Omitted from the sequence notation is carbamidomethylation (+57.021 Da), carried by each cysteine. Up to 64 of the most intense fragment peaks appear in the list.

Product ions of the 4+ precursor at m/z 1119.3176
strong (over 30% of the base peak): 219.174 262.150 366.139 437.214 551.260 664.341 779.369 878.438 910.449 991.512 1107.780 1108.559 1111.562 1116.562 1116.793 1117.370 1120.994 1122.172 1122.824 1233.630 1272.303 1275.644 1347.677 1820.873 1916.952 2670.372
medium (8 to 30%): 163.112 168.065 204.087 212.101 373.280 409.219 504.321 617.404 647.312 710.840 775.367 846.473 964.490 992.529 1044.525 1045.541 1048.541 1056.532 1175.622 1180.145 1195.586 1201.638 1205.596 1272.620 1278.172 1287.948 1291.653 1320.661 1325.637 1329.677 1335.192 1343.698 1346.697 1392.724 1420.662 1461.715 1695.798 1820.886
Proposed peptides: {"LGEHNIDVLEGNEQFIN(-nh3)AAKIITHP(ox)NFNGNTLDNDIMLIK": 0.40}
Precursor neutral mass: 4473.241 Da
What each peak is: y3 at 373.28; y4 at 504.32; y5 at 617.40; y7 at 846.47; y10 at 1175.62; y12 at 1346.70; y37++++ at 1044.53; b4 at 437.21; b5 at 551.26; b6 at 664.34; b7 at 779.37; b8 at 878.44; b9 at 991.51; b13 at 1420.66; b13++ at 710.84; b15 at 1695.80; b24++ at 1320.66; y12-NH3 at 1329.68; b6-NH3 at 647.31; a4 at 409.22

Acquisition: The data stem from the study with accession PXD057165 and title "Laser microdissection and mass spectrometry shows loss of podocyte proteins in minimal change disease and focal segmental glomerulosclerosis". Material from Homo sapiens was analysed. For digestion, trypsin was used. MS/MS acquired on Q Exactive.